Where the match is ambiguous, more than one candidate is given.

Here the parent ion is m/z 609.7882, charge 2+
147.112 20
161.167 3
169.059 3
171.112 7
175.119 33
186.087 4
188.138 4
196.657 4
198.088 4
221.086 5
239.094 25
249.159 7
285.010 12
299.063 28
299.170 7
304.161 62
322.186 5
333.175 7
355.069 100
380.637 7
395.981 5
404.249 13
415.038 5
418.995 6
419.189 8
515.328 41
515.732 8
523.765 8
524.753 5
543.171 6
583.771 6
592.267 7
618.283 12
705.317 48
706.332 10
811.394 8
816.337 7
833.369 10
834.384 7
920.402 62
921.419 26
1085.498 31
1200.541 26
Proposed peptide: LGQSQSQADER (0.99)
Mods: none; Error: -1.5 ppm; Explained intensity: 37%; Backbone bonds with an ion: 8 of 10; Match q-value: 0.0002; Organism: Homo sapiens; Neutral mass: 1217.562 Da; Residues the ladder does not order: L1-G2, Q7-A8
Fragment matches:
b2	171.112
y1	175.119
b3	299.170
y2	304.161
y3	419.189
y9-18^2	515.732
y5	618.283
y6	705.317
y7-17	816.337
y7	833.369
y8	920.402

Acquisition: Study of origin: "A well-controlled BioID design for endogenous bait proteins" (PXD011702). The sample analysed here came from Homo sapiens. Sample conditions: strain: HCT116; material: cells; treatment: doxorubicin and biotin; dose: doxorubicin 1 µM; biotin 50 µM; time: 24 h; medium: McCoy's 5A with dialyzed FBS; extract: streptavidin enrichment of biotinylated proteins. Proteolysis was carried out with trypsin. What were the spectra measured on? Q Exactive. Charge deconvolution was applied to those fragments whose charge was readable.